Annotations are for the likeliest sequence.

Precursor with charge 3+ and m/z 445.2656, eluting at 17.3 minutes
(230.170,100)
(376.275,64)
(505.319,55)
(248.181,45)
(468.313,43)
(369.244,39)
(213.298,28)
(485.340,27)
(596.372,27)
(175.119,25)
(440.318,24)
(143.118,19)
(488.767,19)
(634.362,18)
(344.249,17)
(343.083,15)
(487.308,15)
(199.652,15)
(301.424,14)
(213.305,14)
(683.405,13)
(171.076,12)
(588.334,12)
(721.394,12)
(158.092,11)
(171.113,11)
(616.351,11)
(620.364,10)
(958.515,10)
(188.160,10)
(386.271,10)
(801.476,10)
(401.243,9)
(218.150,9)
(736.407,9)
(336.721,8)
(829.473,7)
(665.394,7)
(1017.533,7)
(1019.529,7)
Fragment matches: 376.28 is y(1) +K[+229.1629]; 505.32 is y(2) +E; 634.36 is y(3) +E; 721.39 is y(4) +S; 386.27 is b(1) +[+229.1629]-R; 485.34 is b(2) +V; 829.47 is b(5) +QSE; 958.52 is b(6) +E; 487.31 is y(2)-H2O; 616.35 is y(3)-H2O; 468.31 is b(2)-NH3; 596.37 is b(3)-NH3; 683.41 is b(4)-NH3; 801.48 is a(5); 230.17 is tag ion
Plausible peptides:
- [+229.1629]-RVQSEEK[+229.1629], confident
PTMs: a TMT 6/10/11-plex tag on the N-terminus and a TMT 6/10/11-plex tag on K7
Chemical formula: C51[13C]8H102N14[15N]2O18
Monoisotopic mass: 1332.7767 Da
Error: -1.3 ppm
Bond coverage: 6 of 6
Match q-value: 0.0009
Protein match: Microtubule-associated serine/threonine-protein kinase 4 (Mast4, Q811L6)
Position in protein: 1441-1447
Species: Mus musculus

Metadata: The sample was prepared from Mus musculus. Enzyme used for proteolysis: trypsin. Acquisition details: instrument Q Exactive HF, fragmentation HCD.